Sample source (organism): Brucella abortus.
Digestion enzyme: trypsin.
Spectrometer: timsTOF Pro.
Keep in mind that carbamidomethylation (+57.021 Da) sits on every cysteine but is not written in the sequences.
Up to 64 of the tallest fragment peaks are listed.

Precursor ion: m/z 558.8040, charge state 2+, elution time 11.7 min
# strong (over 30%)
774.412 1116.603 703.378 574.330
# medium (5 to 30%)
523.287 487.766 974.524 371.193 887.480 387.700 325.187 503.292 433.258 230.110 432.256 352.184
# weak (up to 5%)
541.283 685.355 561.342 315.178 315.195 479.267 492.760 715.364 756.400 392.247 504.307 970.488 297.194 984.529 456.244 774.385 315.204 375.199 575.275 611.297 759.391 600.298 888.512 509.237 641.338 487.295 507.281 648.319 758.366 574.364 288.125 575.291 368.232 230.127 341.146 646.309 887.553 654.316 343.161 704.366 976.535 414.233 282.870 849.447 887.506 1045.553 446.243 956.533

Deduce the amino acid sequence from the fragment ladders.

Neutral precursor mass: 1115.593 Da, from m/z 558.8040 at charge 2+.

y series from the C-terminal end, starting value H2O + H+ (19.018):
y(n) 432.256: +413.238 = a gap, left open
y(n) 503.292: +71.036 = A
y(n) 574.330: +71.038 = A
y(n) 703.378: +129.048 = E
y(n) 774.412: +71.034 = A
y(n) 887.506: +113.094 = L/I
y(n) 974.524: +87.018 = S
y(n) 1045.553: +71.029 = A
How far from the last y ion to MH+? 71.05 = A

b ions, from the N-terminus, starting at a proton (1.007):
b(n) 230.110: +229.103 = possibly Q + T (order not shown)
b(n) 414.233: +184.123 = possibly A + L/I (order not shown)
b(n) 685.355: +271.122 = possibly D + R (order not shown)
b(n) 970.488: +285.133 = possibly E + R, or V + W (order not shown)
From: last b ion; to: whole peptide (MH+ - H2O); difference: 128.10 = K

Partial sequence: AASLAEAA{285.133}K. L is written for L/I.

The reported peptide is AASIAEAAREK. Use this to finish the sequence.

Gap 285.133 -> RE (285.144)
Peptide mass: 1115.593 Da (calculated).

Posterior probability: 0.99
Peak labels:
b3: 230.110
b4-H2O: 325.187
int. AEAA: 343.161
y6²⁺: 352.184
b5: 414.233
y3: 432.256
y9²⁺: 487.766
y4: 503.292
y10²⁺: 523.287
y5: 574.330
b8: 685.355
y6: 703.378
y7-H2O: 756.400
y7: 774.412
y8: 887.506
y9-H2O: 956.533
b10: 970.488
y9: 974.524
y10: 1045.553
prec: 1116.603